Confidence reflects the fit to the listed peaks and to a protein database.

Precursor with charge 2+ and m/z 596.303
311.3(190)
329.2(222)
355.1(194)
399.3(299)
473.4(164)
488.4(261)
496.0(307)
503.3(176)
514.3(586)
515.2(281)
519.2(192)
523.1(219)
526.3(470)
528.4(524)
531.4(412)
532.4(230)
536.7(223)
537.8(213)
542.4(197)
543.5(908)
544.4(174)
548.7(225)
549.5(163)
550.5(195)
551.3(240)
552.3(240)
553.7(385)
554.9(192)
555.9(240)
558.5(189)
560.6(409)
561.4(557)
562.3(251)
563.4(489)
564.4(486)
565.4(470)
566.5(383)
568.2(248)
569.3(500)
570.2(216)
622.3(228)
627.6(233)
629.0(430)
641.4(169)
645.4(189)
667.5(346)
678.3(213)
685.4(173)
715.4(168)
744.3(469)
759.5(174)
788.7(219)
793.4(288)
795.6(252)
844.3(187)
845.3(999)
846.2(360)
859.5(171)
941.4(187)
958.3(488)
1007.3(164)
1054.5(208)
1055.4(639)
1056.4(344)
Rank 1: K(+8.01)PITDDDVDR(+10.01) (almost certain, 99%)
Elemental formula: C36[13C]12H80N8[15N]6O20
Calculated monoisotopic mass: 1190.5898 Da
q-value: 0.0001
Protein: Coatomer subunit beta (COPB1, P53618)
Order not shown by the fragments: V8-D9
Assignments:
ion	m/z
b3-H2O	329.2
y3	399.3
y4	514.3
y9++	528.4
b5	563.4
y5	629.0
b6	678.3
y6	744.3
b7	793.4
y7	845.3
y7 M+1	846.2
y8-NH3	941.4
y8	958.3
b9	1007.3
y9	1055.4
y9 M+1	1056.4

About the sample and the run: Sample source (organism): Homo sapiens. Recorded for this sample: strain: RPE-1; material: cell lysate; extract: GFP nanotrap immunoprecipitation; silac channels: GFP (light), GFP-SNX3 (medium), GFP-SNX12 (heavy). Protease used: trypsin. Measured on LTQ Orbitrap Velos (CID). Fragment m/z values are accurate only to about 0.5.